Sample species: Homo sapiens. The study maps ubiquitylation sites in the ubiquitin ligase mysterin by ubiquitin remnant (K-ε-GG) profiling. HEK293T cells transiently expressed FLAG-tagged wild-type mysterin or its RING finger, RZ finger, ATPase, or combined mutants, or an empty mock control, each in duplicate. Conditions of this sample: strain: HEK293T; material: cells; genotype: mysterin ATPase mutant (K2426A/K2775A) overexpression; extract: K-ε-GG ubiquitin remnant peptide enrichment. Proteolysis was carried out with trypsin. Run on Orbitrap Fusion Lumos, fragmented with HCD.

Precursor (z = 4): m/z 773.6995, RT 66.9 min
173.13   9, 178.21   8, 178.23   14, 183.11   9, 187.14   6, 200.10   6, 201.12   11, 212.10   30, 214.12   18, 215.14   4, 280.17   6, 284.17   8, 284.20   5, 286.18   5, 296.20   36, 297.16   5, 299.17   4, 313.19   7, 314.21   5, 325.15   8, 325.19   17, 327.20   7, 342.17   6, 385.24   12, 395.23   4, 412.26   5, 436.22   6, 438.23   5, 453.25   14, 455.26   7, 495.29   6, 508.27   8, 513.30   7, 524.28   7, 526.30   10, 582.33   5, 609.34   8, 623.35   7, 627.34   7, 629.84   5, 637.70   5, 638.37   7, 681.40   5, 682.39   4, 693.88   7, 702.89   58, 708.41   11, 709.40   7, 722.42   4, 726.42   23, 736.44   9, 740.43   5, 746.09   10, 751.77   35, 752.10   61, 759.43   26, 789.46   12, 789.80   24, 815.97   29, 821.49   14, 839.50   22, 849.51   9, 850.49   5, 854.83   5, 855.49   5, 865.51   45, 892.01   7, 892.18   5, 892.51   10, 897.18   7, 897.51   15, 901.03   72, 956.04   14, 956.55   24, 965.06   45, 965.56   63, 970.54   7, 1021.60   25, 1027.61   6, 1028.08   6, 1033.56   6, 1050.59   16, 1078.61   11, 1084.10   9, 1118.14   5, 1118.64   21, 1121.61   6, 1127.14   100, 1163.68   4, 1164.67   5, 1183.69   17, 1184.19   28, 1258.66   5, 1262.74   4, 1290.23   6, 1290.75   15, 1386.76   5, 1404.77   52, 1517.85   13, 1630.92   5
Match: VTIAQGGVLPNIQAVLLPKKTESHHK(gg)AK
Posterior probability: 0.65
Not ruled out: VTIAQGGVLPNIQAVLLPKK(gg)TESHHKAK (0.15); VTIAQGGVLPNIQAVLLPK(gg)KTESHHKAK (0.15); VTIAQGGVLPNIQAVLLPKKTESHHKAK(gg) (0.05)
Neutral mass: 3090.769 Da
Peaks accounted for (top candidate):
- a2, 173.13
- b2-H2O, 183.11
- TI-CO internal, 187.14
- AQ internal, 200.10
- b2, 201.12
- PN internal, 212.10
- GGV internal, 214.12
- TI internal, 215.14
- TIA internal, 286.18
- b3-H2O, 296.20
- y4^2+, 299.17
- IAQ internal, 313.19
- b3, 314.21
- LPN internal, 325.19
- GGVL internal, 327.20
- QGGV internal, 342.17
- b4, 385.24
- IQAV internal, 412.26
- PNIQ internal, 453.25
- b5-H2O, 495.29
- b5, 513.30
- PNIQA internal, 524.28
- b7-H2O, 609.34
- PNIQAV internal, 623.35
- b7, 627.34
- y17^3+, 681.40
- y11-H2O^2+, 693.88
- y11^2+, 702.89
- b8-H2O, 708.41
- b8-NH3, 709.40
- b8, 726.42
- y19^3+, 751.77
- y19^3+ iso1, 752.10
- y12^2+, 759.43
- y20^3+, 789.46
- y20^3+ iso1, 789.80
- y13^2+, 815.97
- b9-H2O, 821.49
- b9, 839.50
- y14^2+, 865.51
- y15-H2O^2+, 892.01
- y15-NH3^2+, 892.51
- y15^2+, 901.03
- y16-H2O^2+, 956.04
- y16-NH3^2+, 956.55
- y16^2+, 965.06
- y16^2+ iso1, 965.56
- y17^2+, 1021.60
- b11-NH3, 1033.56
- b11, 1050.59
- y18^2+, 1078.61
- y19-H2O^2+, 1118.14
- y19-NH3^2+, 1118.64
- y19^2+, 1127.14
- b12, 1163.68
- y20^2+, 1183.69
- y20^2+ iso1, 1184.19
- y23^2+, 1290.23
- y11-H2O, 1386.76
- y11, 1404.77
- y12, 1517.85
- y13, 1630.92